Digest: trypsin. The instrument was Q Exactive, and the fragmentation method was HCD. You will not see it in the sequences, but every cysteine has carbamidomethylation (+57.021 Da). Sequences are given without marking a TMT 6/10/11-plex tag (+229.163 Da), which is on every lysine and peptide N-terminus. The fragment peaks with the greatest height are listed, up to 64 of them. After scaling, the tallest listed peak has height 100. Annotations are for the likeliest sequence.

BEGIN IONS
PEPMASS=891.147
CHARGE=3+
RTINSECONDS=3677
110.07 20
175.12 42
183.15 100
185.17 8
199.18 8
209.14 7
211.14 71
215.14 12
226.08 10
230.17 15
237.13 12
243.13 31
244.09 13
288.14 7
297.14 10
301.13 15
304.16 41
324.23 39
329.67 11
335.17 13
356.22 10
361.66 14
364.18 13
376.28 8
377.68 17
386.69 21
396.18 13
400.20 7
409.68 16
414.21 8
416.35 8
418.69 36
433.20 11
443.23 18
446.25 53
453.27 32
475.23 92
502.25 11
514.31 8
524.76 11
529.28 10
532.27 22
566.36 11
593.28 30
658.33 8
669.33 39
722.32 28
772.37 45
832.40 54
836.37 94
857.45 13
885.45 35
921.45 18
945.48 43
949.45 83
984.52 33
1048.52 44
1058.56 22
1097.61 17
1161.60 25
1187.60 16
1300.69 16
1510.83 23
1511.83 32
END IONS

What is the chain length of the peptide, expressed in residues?
Residue count: 20.

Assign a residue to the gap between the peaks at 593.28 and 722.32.
Between the peaks lies a gap of 129.04, matching glutamate (E), for which the residue mass is 129.04.

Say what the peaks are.
110.07 = immonium H, 175.12 = y1, 183.15 = int(LP-CO), 209.14 = int(HV-CO), 211.14 = int(LP), 215.14 = int(LE-CO), 226.08 = int(EN-H2O), 230.17 = intact tag, 237.13 = int(HV), 243.13 = int(LE), 244.09 = int(EN), 301.13 = int(YH), 304.16 = y2, 324.23 = int(LPI), 335.17 = y5++, 356.22 = int(ILE), 400.20 = int(YHV), 414.21 = int(LYH), 433.20 = y3, 446.25 = b2, 453.27 = int(PILE), 529.28 = b3-CH4SO, 532.27 = y4, 566.36 = int(PILEI), 593.28 = b3, 658.33 = b4-CH4SO, 669.33 = y5, 722.32 = b4, 772.37 = b5-CH4SO, 832.40 = y6, 836.37 = b5, 885.45 = b6-CH4SO, 921.45 = a6, 945.48 = y7, 949.45 = b6, 984.52 = b7-CH4SO, 1048.52 = b7, 1058.56 = y8, 1097.61 = b8-CH4SO, 1161.60 = b8, 1187.60 = y9, 1300.69 = y10, 1510.83 = y12, 1511.83 = y12 iso1

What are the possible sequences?
TDM(+15.99)ENLVLPILEILYHVEER (confident, 99%)

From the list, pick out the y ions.
y1, y2, y3, y4, y5, y6, y7, y8, y9, y10 and y12.

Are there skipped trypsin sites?
Missed sites: 0.